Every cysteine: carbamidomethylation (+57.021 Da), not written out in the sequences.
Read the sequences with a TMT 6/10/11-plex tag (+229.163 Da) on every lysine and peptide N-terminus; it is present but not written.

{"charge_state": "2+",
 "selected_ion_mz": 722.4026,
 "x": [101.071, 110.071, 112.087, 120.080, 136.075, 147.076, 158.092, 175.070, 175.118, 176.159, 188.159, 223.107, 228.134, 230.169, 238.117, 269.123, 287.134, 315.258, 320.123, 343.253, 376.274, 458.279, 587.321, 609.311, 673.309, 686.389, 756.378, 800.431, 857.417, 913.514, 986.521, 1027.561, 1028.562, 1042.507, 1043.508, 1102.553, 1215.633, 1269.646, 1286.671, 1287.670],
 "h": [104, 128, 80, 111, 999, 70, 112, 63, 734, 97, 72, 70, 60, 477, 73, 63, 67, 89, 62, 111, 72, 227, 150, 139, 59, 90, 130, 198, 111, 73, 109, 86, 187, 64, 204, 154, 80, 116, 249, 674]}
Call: LDEVNLNLER (prob. 99%)
Elemental formula: C59[13C]4H107N16[15N]O21 | Theoretical neutral mass: 1442.7932 Da | Matched intensity: 38% | Backbone bonds with an ion: 8 of 9 | Protein's organism: Nematostella vectensis | Precursor neutral mass: 1442.791 Da
Matched peaks: imm R-NH3 at 112.087, y1-NH3 at 158.092, y1 at 175.118, cleaved tag at 230.169, y2-NH3 at 287.134, a1 at 315.258, b1 at 343.253, b2 at 458.279, b3 at 587.321, b4 at 686.389, b5 at 800.431, b6 at 913.514, y8 at 986.521, b7 at 1027.561

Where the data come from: In terms of species, the sample is from Nematostella vectensis. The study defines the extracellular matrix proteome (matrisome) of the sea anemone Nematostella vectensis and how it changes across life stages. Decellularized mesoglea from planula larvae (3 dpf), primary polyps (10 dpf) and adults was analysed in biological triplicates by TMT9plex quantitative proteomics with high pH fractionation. Conditions of this sample: material: decellularized mesoglea (extracellular matrix). Proteins were subjected to digestion with trypsin. Spectra were acquired on Q Exactive.